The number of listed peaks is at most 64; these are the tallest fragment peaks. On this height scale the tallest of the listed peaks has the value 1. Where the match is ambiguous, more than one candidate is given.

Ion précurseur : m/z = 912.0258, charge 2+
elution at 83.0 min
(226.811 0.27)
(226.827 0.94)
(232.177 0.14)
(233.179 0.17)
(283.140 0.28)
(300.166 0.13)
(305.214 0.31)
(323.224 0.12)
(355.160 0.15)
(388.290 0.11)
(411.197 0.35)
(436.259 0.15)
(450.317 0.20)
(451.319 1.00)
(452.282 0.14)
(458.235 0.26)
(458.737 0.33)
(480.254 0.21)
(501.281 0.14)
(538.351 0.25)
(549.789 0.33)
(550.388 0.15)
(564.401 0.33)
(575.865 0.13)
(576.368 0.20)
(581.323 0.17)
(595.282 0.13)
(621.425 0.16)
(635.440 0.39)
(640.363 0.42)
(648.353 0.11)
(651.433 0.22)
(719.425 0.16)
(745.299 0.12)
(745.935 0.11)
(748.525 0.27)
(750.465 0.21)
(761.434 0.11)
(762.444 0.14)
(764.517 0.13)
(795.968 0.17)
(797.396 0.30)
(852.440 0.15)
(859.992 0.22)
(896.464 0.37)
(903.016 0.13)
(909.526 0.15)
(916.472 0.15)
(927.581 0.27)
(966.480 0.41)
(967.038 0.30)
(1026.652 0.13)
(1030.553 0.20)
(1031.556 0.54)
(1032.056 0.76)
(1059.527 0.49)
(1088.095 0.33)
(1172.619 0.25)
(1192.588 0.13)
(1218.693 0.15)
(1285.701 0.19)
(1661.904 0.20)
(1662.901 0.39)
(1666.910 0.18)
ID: [+304.2071]-FESEVYILSK[+304.2071] (99%)
Calculated monoisotopic mass: 1822.0373 Da | Share of listed intensity explained: 29% | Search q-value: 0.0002 | Measured neutral mass: 1822.037 Da
Assigned peaks: 305.214 tag ion, 451.319 y1, 452.282 b1, 538.351 y2, 581.323 b2, 640.363 a3, 651.433 y3, 764.517 y4, 797.396 b4, 896.464 b5, 903.016 precursor-H2O(2+), 927.581 y5, 1026.652 y6, 1059.527 b6, 1172.619 b7, 1285.701 b8

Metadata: The sample was digested using trypsin. Source instrument: Orbitrap Fusion Lumos.